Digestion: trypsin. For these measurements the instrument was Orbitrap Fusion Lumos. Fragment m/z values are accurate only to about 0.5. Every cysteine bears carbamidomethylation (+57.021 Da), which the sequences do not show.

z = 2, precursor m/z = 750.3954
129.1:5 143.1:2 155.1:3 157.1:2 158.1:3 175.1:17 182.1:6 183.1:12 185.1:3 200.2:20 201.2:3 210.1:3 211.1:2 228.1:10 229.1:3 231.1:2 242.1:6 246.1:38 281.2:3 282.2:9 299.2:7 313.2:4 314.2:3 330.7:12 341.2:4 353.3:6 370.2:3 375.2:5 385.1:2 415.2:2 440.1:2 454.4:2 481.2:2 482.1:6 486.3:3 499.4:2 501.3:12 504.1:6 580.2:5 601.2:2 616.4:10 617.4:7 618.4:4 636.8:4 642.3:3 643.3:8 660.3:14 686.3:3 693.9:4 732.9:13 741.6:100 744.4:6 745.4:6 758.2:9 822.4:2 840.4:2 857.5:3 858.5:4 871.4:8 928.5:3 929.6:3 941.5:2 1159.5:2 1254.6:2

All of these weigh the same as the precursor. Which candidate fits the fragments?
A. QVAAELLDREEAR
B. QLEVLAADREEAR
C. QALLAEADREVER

QVAAELLDREEAR, choice A. Count of matched b and y ions: 15 for A, 9 for B and 4 for C.

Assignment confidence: 0.99
Peak labels:
y1-18	157.1
y1-17	158.1
y1	175.1
a2	200.2
b2-18	210.1
b2	228.1
y2	246.1
b3-18	281.2
b3-17	282.2
b3	299.2
b4-17	353.3
b4	370.2
y3	375.2
b5-18	481.2
b5-17	482.1
y4-18	486.3
y8^2	501.3
y4	504.1
y11^2	636.8
y5-18	642.3
y5-17	643.3
y5	660.3
y12^2	686.3
precursor-18^2	741.6
y6-17	758.2
b8-18	822.4
b8	840.4
y7-17	871.4